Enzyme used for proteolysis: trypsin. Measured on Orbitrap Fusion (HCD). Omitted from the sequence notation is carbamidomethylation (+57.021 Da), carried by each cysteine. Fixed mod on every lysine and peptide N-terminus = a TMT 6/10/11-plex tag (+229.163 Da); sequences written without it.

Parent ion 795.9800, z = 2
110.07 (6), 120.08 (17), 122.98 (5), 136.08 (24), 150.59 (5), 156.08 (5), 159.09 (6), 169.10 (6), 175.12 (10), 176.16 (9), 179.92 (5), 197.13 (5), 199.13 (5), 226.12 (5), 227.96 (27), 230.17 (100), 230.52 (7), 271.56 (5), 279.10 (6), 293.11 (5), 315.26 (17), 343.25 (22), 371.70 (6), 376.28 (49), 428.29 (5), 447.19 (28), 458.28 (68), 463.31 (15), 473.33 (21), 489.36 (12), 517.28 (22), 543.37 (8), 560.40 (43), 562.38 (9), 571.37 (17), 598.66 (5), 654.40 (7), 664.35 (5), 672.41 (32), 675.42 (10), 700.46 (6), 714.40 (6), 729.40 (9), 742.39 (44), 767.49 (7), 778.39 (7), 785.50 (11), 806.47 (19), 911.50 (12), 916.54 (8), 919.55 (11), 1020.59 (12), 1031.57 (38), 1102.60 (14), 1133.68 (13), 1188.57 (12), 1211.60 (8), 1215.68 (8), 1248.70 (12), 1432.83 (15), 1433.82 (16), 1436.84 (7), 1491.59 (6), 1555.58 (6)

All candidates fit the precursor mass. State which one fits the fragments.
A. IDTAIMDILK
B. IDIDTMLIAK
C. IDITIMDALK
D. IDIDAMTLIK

C fits best. Matched b and y ion counts: 8 for A, 10 for B, 18 for C and 10 for D.

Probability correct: 0.99
What each peak is:
whole tag	230.17
a(1)	315.26
b(1)	343.25
y(1)	376.28
b(2)	458.28
y(2)	489.36
a(3)	543.37
y(3)	560.40
b(3)	571.37
b(4)-H2O	654.40
b(4)	672.41
y(4)	675.42
b(5)-H2O	767.49
b(5)	785.50
y(5)	806.47
b(6)	916.54
y(6)	919.55
y(7)	1020.59
b(7)	1031.57
b(8)	1102.60
y(8)	1133.68
b(9)	1215.68
y(9)	1248.70